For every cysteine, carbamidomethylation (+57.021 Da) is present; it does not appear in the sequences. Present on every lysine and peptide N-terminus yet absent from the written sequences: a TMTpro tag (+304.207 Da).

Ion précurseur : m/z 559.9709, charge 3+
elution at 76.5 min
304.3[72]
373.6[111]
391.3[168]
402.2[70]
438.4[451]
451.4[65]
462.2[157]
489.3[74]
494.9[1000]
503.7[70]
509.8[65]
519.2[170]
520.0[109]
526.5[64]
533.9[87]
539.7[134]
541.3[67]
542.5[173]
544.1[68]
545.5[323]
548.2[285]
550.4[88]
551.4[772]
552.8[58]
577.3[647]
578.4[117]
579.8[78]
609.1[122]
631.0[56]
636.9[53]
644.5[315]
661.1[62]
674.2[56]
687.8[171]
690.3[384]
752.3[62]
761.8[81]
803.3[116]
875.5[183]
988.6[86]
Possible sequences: {"IAEQELLDASER": "99%"}
Mods: only the fixed ones
Molecular formula: C65[13C]7H121N17[15N]2O26
Calculated monoisotopic mass: 1676.8906 Da
Error: +0.2 ppm
Explained intensity: 69%
Peaks accounted for: [(304.3, "y2"), (391.3, "y3"), (402.2, "y7++"), (438.4, "b5++"), (462.2, "y4"), (489.3, "b2"), (494.9, "b6++"), (542.5, "b7-H2O++"), (551.4, "b7++"), (577.3, "y5"), (578.4, "y5 iso1"), (609.1, "b8++"), (631.0, "y11++"), (644.5, "b9++"), (687.8, "b10++"), (690.3, "y6"), (875.5, "b5"), (988.6, "b6")]

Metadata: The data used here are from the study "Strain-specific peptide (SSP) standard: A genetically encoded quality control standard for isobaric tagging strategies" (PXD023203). Sample: Mus musculus. Conditions of this sample: material: liver; mixed channels: liver from 8 mouse strains (129S1/SvImJ, A/J, C57BL/6J, CAST/EiJ, NOD/ShiLtJ, NZO/HlLtJ, PWK/PhJ, WSB/EiJ). The proteins underwent trypsin digestion. Mass spectrometer: Orbitrap Eclipse. Fragmentation method: CID. Fragment masses are of low resolution, good to about 0.5 m/z.